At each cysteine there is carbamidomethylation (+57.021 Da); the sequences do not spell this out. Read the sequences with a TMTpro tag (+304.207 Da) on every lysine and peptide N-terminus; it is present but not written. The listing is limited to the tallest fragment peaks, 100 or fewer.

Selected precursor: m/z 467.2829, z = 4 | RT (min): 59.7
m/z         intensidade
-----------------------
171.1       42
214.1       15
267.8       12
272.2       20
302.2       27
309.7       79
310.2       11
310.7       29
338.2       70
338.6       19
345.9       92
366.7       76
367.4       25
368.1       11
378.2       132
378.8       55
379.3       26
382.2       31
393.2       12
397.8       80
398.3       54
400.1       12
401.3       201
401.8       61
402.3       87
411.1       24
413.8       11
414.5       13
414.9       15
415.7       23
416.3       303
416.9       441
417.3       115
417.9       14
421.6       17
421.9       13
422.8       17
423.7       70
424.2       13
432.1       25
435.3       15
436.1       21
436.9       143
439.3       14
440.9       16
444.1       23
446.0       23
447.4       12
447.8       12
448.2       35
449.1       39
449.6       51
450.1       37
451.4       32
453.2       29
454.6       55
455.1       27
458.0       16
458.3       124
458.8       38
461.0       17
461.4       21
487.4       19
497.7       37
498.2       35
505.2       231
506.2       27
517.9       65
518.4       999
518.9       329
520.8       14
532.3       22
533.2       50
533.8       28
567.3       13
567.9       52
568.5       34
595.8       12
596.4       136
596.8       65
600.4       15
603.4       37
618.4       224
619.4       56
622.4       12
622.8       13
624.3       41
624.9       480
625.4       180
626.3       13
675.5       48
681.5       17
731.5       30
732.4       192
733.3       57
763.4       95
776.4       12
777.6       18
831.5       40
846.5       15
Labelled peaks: y4++ at 401.3; y5++ at 436.9; y6++ at 518.4; y6+++ at 345.9; y7++ at 567.9; y8++ at 596.4; y9++ at 624.9; b2 at 505.2; b3 at 618.4; b4 at 675.5; b5 at 732.4; b6 at 831.5; b6++ at 416.3; b2 M+1 at 506.2; b3 M+1 at 619.4; b5 M+1 at 733.3
Candidate: EALGGVYAPKPR
Conf.: confident, 99%
Formula: C73[13C]14H142N18[15N]4O22 | Theoretical neutral mass: 1865.1020 Da | Explained intensity: 47% | Backbone bonds with an ion: 7 of 11 | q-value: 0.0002 | From protein: Dihydroxy-acid dehydratase (ilvD, A0A291QDH3) | Species: Streptomyces formicae | Neutral mass: 1865.102 Da | Residues whose order the peaks leave open: E1-A2, P9-R12

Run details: This one is from Streptomyces formicae. Sample details: material: whole-cell biomass; medium: SFM agar; time: 5 days growth. Digestion enzyme: trypsin. Spectra were acquired by CID fragmentation; the instrument was Orbitrap Eclipse. Fragment tolerance: 0.5 m/z.